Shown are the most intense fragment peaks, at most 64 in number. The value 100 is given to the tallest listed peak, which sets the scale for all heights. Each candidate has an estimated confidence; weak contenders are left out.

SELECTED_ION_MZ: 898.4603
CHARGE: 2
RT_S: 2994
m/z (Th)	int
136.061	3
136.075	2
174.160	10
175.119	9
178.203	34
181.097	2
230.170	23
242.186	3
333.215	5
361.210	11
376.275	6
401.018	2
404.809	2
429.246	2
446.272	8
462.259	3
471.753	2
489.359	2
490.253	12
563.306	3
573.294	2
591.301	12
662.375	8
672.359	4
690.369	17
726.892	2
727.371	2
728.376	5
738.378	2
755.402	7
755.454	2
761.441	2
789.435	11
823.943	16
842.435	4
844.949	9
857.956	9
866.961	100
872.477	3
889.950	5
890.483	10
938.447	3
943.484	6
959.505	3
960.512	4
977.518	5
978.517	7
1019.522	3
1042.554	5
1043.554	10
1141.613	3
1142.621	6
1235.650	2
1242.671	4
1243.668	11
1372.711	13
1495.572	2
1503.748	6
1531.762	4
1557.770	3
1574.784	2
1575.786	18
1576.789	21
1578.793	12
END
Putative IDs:
- [TMT6plex]-METVVTSPM[Oxidation]EGTIR [99%]
Modifications: a TMT 6/10/11-plex tag on the N-terminus and oxidation on M9
Formula: C72[13C]4H131N18[15N]O26S2
Calculated mass: 1794.9059 Da
Precursor error: +0.1 ppm
Share of listed intensity explained: 36%
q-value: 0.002
Precursor neutral mass: 1794.906 Da
Peak annotations:
  230.170 cleaved tag
  690.369 b4+
  490.253 b2+
  591.301 b3+
  361.210 b1+
  789.435 b5+
  890.483 b6+
  175.119 y1+
  446.272 y4+
  662.375 a4+
  755.402 y7-CH4SO+
  943.484 y9-CH4SO+
  977.518 b7+
  1042.554 y10-CH4SO+
  333.215 a1+
  889.950 parent-NH3++
  960.512 b7-H2O+ M+1
  842.435 y8-CH4SO+
  672.359 b4-H2O+
  1242.671 y12-CH4SO+
  959.505 b7-H2O+
  462.259 a2+
  563.306 a3+
  1141.613 y11-CH4SO+
  872.477 b6-H2O+
  761.441 a5+
  573.294 b3-H2O+
  429.246 y4-NH3+

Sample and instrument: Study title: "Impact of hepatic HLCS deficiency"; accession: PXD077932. The sample comes from Mus musculus. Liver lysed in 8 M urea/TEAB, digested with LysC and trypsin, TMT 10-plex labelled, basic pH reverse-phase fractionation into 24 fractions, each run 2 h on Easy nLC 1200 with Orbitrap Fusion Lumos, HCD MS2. Proteins were proteolysed with trypsin. The instrument was Orbitrap Fusion Lumos, and the fragmentation method was HCD.